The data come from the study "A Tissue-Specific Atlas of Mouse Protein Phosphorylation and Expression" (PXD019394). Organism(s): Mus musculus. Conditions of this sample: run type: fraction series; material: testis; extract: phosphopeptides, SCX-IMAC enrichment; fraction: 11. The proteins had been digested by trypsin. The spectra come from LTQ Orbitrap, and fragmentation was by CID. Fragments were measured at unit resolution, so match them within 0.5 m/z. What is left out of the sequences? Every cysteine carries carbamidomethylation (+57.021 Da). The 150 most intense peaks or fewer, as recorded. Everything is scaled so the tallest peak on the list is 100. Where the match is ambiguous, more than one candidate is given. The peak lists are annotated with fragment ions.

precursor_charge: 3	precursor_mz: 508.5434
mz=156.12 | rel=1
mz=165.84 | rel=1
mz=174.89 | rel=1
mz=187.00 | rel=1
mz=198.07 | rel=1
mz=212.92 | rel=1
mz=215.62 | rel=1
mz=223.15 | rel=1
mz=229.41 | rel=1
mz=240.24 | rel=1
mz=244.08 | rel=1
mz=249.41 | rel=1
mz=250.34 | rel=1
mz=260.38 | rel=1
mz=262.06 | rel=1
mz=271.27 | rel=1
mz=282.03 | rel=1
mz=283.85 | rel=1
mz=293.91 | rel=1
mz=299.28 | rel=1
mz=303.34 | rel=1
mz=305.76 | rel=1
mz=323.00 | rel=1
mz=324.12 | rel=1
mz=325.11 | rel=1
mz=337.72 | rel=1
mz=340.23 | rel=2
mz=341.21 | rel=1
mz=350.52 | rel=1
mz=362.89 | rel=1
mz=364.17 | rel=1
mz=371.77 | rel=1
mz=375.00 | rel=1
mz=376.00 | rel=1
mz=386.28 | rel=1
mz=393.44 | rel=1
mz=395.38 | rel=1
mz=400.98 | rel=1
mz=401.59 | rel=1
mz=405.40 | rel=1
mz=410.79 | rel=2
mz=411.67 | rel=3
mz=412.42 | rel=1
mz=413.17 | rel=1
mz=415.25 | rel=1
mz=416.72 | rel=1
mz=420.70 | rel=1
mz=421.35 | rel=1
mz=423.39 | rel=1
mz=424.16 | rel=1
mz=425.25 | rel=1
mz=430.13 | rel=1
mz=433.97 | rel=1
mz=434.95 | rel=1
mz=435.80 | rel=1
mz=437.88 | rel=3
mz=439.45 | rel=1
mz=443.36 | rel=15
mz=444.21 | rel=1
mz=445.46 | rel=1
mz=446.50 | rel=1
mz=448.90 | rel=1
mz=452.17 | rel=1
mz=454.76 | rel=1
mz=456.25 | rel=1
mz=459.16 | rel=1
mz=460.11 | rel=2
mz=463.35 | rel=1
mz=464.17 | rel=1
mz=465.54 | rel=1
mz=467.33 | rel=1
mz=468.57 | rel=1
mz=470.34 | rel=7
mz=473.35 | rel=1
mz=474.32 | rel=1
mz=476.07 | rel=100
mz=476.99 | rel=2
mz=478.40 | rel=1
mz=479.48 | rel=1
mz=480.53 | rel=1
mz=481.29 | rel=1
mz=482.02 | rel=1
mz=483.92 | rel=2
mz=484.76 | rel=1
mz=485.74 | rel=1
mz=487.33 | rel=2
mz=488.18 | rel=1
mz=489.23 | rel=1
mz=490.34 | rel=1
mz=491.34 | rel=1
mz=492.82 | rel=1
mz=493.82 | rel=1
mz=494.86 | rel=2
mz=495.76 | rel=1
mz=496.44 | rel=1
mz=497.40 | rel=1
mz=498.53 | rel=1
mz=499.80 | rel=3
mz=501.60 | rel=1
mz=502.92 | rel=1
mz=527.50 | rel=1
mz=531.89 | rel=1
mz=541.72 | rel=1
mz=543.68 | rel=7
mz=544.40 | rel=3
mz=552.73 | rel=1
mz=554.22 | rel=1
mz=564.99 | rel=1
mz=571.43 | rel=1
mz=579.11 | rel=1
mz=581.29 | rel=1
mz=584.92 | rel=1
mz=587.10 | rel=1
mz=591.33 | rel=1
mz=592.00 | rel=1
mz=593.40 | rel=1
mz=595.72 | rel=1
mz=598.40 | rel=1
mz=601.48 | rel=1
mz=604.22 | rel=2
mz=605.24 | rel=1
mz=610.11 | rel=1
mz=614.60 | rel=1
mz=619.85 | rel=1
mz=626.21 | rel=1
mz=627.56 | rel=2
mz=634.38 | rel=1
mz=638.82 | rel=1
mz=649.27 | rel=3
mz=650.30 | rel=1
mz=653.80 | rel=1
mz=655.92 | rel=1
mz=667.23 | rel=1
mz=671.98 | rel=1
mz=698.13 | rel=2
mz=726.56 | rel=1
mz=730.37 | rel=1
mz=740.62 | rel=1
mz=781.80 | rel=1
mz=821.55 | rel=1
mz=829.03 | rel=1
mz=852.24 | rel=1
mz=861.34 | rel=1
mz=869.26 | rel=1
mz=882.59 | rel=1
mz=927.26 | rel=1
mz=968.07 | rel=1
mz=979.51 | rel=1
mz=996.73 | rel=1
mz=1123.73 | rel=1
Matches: unknown
Neutral mass: 1522.608 Da